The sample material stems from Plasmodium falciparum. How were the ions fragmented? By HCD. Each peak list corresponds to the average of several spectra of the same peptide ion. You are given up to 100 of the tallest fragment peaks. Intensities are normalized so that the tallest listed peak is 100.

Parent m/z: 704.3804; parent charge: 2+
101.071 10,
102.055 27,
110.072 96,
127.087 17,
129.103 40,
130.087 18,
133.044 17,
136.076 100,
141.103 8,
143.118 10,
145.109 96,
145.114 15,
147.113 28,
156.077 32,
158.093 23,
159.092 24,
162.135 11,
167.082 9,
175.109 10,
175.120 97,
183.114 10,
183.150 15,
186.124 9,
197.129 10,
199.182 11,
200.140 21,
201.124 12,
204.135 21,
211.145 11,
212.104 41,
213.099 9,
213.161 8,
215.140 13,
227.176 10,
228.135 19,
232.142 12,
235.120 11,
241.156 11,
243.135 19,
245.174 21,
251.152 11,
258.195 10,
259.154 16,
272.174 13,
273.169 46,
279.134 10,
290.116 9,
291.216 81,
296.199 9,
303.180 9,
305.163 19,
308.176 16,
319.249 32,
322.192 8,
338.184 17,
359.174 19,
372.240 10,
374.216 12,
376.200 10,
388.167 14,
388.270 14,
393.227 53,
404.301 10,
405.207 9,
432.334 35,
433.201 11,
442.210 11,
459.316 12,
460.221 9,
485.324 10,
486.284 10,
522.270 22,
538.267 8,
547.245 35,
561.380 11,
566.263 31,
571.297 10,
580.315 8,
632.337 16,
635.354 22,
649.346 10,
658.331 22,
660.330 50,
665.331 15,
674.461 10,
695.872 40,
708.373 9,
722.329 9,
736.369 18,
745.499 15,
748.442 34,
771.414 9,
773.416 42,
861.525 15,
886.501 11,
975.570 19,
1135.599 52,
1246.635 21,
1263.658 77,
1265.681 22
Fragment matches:
m/z 175.120: y1
m/z 322.192: y2
m/z 393.227: y3
m/z 522.270: y4
m/z 635.354: y5
m/z 748.442: y6
m/z 861.525: y7
m/z 975.570: y8
m/z 1135.599: y9
m/z 273.169: b1
m/z 433.201: b2
m/z 547.245: b3
m/z 660.330: b4
m/z 773.416: b5
m/z 886.501: b6
m/z 158.093: y1-17
m/z 305.163: y2-17
m/z 376.200: y3-17
m/z 245.174: a1
m/z 405.207: a2
m/z 632.337: a4
m/z 695.872: p-17^2
m/z 388.167: C(cam)NL internal
m/z 101.071: imm Q
m/z 102.055: imm E
m/z 133.044: imm C(cam)
m/z 145.109: intact tag
Hits:
  (itraq4)-QC(cam)NLLIEAFR	confident
PTMs: an iTRAQ 4-plex tag on the N-terminus and carbamidomethylation on C2; Share of listed intensity explained: 37%; Taxon: Plasmodium falciparum; Stretches of unproven order: none